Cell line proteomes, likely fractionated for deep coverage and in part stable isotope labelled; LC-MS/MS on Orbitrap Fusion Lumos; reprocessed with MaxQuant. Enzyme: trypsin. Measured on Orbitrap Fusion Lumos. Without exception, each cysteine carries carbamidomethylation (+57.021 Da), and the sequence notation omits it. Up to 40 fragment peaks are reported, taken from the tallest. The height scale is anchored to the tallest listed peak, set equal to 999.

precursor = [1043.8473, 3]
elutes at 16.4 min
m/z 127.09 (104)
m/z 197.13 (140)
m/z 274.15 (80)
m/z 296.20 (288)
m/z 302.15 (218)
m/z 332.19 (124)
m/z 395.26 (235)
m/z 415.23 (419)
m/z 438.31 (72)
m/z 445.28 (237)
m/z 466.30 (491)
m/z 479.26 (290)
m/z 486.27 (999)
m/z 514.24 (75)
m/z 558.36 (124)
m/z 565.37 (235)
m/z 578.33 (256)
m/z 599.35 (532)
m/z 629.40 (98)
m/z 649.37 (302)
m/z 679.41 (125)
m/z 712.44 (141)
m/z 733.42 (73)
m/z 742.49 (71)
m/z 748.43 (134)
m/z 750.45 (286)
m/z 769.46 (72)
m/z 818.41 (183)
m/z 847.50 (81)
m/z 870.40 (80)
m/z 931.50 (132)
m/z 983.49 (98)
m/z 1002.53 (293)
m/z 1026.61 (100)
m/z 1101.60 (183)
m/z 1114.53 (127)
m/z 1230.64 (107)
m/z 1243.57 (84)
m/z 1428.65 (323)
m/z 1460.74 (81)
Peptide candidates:
  RLEAGYQIAVETEQIGQEMLENLSHDR	0.90
Modifications: none | Chemical formula: C132H213N39O47S | Calculated mass: 3128.5197 Da | Cleavages seen: 12 of 26 | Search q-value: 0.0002 | Measured neutral mass: 3128.520 Da | Order not shown by the fragments: R1-Q7, T12-E13, Q14-I15, G16-Q17, E21-L23, S24-R27
Interpreted peaks: 514.24 = y_4; 870.40 = y_7; 983.49 = y_8; 1114.53 = y_9; 1243.57 = y_10; 1428.65 = y_12; 818.41 = b_7; 931.50 = b_8; 1002.53 = b_9; 1101.60 = b_10; 1230.64 = b_11; 1460.74 = b_13; 127.09 = b_2-NH3 2+